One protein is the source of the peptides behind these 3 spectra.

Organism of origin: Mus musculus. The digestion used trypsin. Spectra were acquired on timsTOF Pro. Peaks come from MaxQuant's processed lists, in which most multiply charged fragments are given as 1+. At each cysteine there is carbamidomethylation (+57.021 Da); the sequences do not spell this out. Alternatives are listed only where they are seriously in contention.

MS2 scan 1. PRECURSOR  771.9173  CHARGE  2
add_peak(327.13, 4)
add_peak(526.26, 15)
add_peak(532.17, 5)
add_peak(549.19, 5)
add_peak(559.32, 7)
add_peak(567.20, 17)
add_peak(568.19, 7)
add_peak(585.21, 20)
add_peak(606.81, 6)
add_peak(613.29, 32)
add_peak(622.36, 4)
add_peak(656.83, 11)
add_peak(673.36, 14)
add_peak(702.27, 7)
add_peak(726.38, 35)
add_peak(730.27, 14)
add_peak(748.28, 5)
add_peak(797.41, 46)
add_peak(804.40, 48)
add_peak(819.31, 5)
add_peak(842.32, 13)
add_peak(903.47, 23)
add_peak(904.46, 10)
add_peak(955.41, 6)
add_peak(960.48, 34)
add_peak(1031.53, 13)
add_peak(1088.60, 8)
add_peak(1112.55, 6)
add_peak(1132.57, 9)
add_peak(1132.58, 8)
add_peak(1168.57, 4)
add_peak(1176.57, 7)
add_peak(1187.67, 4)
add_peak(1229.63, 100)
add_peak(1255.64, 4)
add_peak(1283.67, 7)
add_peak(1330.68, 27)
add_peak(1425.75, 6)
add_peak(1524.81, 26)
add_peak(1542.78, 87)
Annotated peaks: 559.32: y5, 673.36: y6, 804.40: y7, 903.47: y8, 1031.53: y9, 1132.58: y10, 1229.63: y11, 1330.68: y12, 606.81: y11-NH3^2, 656.83: y12-H2O^2, 1425.75: y13-H2O, 622.36: b6-H2O
Likeliest peptide: VLTPTQVMNRPSSI (prob. 99%)

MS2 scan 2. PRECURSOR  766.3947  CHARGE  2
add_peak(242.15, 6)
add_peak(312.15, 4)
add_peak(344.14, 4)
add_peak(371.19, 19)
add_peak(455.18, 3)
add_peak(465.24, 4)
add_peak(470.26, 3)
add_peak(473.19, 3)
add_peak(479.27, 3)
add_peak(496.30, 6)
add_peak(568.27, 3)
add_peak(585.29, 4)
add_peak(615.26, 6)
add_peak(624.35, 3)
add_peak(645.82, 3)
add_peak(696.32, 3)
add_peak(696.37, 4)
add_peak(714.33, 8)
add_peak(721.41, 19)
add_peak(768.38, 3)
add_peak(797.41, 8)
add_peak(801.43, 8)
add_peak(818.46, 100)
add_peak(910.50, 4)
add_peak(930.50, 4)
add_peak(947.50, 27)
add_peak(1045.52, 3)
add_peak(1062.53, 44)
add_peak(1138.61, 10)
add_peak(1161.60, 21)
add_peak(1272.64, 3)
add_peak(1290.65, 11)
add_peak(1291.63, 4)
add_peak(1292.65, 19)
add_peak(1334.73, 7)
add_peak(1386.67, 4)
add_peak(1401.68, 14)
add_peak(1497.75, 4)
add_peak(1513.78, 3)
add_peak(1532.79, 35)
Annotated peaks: 496.30: y4, 624.35: y5, 721.41: y6, 818.46: y7, 947.50: y8, 1062.53: y9, 1161.60: y10, 1290.65: y11, 645.82: y11^2, 242.15: b2, 371.19: b3, 470.26: b4, 585.29: b5, 714.33: b6, 479.27: y4-NH3, 801.43: y7-NH3, 1272.64: y11-H2O, 1401.68: y12-NH3, 568.27: b5-NH3, 696.32: b6-H2O, 344.14: internal EVD
Likeliest peptide: LQEVDEPPQHALR (prob. 99%)

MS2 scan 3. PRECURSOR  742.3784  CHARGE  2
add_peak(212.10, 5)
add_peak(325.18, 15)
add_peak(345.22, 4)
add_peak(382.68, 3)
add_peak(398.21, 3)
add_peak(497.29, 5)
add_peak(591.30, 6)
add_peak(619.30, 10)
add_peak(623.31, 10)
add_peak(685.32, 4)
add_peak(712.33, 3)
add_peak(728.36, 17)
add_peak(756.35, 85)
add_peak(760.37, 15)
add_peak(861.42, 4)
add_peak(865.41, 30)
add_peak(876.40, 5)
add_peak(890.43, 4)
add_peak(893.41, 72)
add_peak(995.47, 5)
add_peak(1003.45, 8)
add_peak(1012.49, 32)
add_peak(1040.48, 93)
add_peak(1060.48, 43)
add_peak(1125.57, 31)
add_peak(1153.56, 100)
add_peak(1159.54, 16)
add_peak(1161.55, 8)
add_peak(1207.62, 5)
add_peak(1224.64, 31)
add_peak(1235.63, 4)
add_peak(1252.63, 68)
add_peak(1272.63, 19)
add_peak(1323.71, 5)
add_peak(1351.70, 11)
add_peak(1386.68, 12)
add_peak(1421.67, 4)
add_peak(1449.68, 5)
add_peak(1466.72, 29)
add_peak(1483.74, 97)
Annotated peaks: 619.30: b4, 756.35: b5, 893.41: b6, 1040.48: b7, 1153.56: b8, 1252.63: b9, 1351.70: b10, 591.30: a4, 728.36: a5, 1012.49: a7, 1125.57: a8, 1224.64: a9, 1323.71: a10, 497.29: internal HFLV
Likeliest peptide: FREWHHFLVVN (prob. 99%)

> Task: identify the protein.
Phosphatidylethanolamine-binding protein 1 (Pebp1, P70296).

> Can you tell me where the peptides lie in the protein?
LQEVDEPPQHALR (14-26), VLTPTQVMNRPSSI (40-53), FREWHHFLVVN (81-91).

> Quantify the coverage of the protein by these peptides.
Coverage = 38/187 residues = 20%.